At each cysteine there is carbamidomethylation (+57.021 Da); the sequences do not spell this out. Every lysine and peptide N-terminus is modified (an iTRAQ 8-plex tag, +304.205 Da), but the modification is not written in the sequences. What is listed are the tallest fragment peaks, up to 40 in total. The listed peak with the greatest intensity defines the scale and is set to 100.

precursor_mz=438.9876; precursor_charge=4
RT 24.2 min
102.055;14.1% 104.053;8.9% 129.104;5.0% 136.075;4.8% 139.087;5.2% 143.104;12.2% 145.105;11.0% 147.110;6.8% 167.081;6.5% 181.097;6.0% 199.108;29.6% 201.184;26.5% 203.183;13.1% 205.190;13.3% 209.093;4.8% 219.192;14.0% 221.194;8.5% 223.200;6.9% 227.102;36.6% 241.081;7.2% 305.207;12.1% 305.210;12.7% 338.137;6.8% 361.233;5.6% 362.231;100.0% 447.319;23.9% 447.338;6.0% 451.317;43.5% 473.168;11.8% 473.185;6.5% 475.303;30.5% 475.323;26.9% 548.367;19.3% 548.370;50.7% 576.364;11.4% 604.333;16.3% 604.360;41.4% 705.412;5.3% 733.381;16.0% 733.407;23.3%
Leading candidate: GLEEPEMDPK
Est. probability: 99%
Mods: only the fixed ones
Elemental formula: C62[13C]14H125N17[15N]2O25S
Precursor mass error: -0.7 ppm
Explained intensity: 63%
Backbone bonds with an ion: 6 of 9
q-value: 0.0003
From protein: Uncharacterized protein (HNRNPUL2, A0ABI7YLJ9)
Position in protein: 498-507
Measured neutral mass: 1751.921 Da
Assignments: 102.055 = Imm-E; 104.053 = Imm-M; 199.108 = internal EP-CO; 209.093 = internal EP-H2O; 227.102 = internal EP; 305.210 = whole tag; 362.231 = b1; 447.319 = a2; 451.317 = y1; 473.168 = internal PEMD; 475.323 = b2; 548.370 = y2; 576.364 = a3; 604.360 = b3; 705.412 = a4; 733.407 = b4

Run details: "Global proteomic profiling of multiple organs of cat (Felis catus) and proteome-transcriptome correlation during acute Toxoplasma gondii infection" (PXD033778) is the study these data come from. The biological source of the sample is Felis catus. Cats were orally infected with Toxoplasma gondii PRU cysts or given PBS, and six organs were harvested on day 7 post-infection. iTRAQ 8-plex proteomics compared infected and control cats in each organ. Sample conditions: time: 7 days post-infection. Protease used: trypsin. Spectra from TripleTOF 5600.